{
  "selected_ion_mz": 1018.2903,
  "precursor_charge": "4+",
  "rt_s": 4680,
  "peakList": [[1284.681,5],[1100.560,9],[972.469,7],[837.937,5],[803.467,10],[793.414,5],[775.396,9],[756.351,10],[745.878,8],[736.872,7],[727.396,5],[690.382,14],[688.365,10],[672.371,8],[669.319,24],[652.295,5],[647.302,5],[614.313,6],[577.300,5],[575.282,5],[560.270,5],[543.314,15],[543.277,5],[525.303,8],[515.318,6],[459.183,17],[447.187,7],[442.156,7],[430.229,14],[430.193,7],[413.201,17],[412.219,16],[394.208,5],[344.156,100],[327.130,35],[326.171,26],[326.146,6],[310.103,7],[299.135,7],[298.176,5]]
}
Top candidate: TGLSAIFIGNTAENTLALLNSDILALKPEGYISPLDPNN [low, 60%]
Neutral mass: 4069.132 Da
Assignments: 298.176 is int(ISP), 326.146 is y3-18, 326.171 is int(PLD), 327.130 is y3-17, 344.156 is y3, 412.219 is b5-18, 413.201 is int(SPLD), 430.193 is int(LNSD), 430.229 is b5, 442.156 is y4-17, 447.187 is int(PEGY), 459.183 is y4, 515.318 is a6, 525.303 is b6-18, 543.314 is b6, 560.270 is int(PEGYI), 647.302 is int(PEGYIS), 652.295 is y6-17, 669.319 is y6, 672.371 is b7-18, 690.382 is b7, 756.351 is y7, 803.467 is b8

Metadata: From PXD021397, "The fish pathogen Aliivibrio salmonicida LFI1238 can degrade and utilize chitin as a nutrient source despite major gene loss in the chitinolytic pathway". The origin of the sample is Aliivibrio salmonicida LFI1238. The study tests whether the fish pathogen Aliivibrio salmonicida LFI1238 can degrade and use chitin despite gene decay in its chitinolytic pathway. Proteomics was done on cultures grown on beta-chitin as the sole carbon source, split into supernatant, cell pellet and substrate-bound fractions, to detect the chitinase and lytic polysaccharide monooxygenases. Conditions of this sample: strain: LFI1238; medium: minimal medium with 1% beta-chitin as sole carbon source; time: mid-exponential phase. Proteins were digested with trypsin. Instrument: Q Exactive (fragmentation by HCD).